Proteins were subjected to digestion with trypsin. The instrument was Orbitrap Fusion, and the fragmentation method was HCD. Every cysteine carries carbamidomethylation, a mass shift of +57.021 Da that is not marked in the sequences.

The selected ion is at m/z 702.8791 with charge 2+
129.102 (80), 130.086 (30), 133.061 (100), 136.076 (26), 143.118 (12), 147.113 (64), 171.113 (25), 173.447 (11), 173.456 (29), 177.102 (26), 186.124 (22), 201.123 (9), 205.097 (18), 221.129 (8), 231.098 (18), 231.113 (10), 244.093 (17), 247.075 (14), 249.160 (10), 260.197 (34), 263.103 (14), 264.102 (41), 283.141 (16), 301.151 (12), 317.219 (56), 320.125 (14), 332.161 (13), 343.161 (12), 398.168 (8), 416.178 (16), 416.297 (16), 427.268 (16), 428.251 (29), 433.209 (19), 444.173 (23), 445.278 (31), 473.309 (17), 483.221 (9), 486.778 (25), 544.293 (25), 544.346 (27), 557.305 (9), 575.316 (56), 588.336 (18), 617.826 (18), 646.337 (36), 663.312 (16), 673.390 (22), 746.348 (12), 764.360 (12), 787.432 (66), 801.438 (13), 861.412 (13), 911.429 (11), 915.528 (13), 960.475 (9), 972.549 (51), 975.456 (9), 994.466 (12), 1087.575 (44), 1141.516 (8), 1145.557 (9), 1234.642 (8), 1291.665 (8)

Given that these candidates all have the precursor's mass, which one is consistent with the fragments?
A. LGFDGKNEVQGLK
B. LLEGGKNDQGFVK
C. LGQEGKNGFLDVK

The answer is A. How many b and y ions does each candidate match? 21 for A, 3 for B and 6 for C.

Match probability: 99%
Peaks accounted for: 129.102 is y1-H2O, 130.086 is y1-NH3, 143.118 is a2, 147.113 is y1, 171.113 is b2, 177.102 is GF-CO internal, 186.124 is GK internal, 205.097 is GF internal, 244.093 is NE internal, 260.197 is y2, 263.103 is FD internal, 301.151 is b6-NH3^2, 317.219 is y3, 320.125 is GFD internal, 343.161 is NEV internal, 427.268 is y4-H2O, 428.251 is y4-NH3, 433.209 is b4, 445.278 is y4, 486.778 is y9^2, 544.293 is y10^2, 544.346 is y5, 617.826 is y11^2, 646.337 is y12^2, 673.390 is y6, 787.432 is y7, 861.412 is b8, 915.528 is y8, 960.475 is b9, 972.549 is y9, 1087.575 is y10, 1145.557 is b11, 1234.642 is y11, 1291.665 is y12
Another precursor seems to contribute: KNEQYTFTEMN (2+, m/z 702.81): 133.061 is y1, 264.102 is y2, 663.312 is b5, 764.360 is b6, 911.429 is b7, 1141.516 is b9